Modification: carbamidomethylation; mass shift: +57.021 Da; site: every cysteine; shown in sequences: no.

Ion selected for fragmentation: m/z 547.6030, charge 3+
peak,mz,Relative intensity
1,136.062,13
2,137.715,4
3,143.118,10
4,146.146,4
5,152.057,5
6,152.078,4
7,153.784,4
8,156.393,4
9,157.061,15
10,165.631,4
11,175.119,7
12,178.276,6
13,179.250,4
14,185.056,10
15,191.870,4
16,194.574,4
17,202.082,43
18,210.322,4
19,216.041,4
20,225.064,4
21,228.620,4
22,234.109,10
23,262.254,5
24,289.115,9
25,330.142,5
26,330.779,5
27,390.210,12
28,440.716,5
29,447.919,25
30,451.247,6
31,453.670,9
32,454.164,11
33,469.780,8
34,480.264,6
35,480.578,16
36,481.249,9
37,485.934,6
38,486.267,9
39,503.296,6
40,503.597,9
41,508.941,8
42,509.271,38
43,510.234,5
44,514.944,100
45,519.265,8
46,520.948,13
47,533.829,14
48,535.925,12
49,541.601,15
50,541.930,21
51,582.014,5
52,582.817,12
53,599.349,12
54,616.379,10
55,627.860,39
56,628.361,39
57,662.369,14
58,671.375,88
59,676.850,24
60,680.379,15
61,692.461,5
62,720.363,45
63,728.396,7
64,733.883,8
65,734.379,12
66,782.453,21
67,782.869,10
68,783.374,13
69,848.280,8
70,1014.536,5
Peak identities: 175.12 y1 | 185.06 b2-NH3 | 202.08 b2 | 289.12 b3 | 390.21 y3 | 440.72 y7++ | 469.78 y8-H3PO4++ | 480.58 y12+++ | 486.27 y4-NH3 | 503.30 y4 | 514.94 prec-H3PO4+++ | 533.83 y9-H3PO4++ | 541.60 prec-H2O+++ | 541.93 prec-NH3+++ | 582.82 y9++ | 599.35 y5-NH3 | 616.38 y5 | 627.86 y11-H3PO4++ | 628.36 y11-H3PO4++ 13C | 671.38 y12-H3PO4++ | 676.85 y11++ | 720.36 y12++ | 728.40 y13-H3PO4++ | 782.45 y7-H3PO4 | 783.37 y6
Top hit: SNSGMKRPS(+79.97)LLSQR, 99%
Calculated monoisotopic mass: 1639.7865 Da; Error: +0.4 ppm; Matched intensity: 61%; Bond coverage: 9 of 13; Stretches of unproven order: S1-N2, G4-M5, K6-R7, S12-Q13

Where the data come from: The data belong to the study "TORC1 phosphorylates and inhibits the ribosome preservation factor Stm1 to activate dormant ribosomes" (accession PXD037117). Species in the dataset: Saccharomyces cerevisiae and Homo sapiens. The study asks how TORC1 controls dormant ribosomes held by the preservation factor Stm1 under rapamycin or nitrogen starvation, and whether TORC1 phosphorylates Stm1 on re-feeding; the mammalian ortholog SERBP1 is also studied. The instrument used was Orbitrap Fusion Lumos.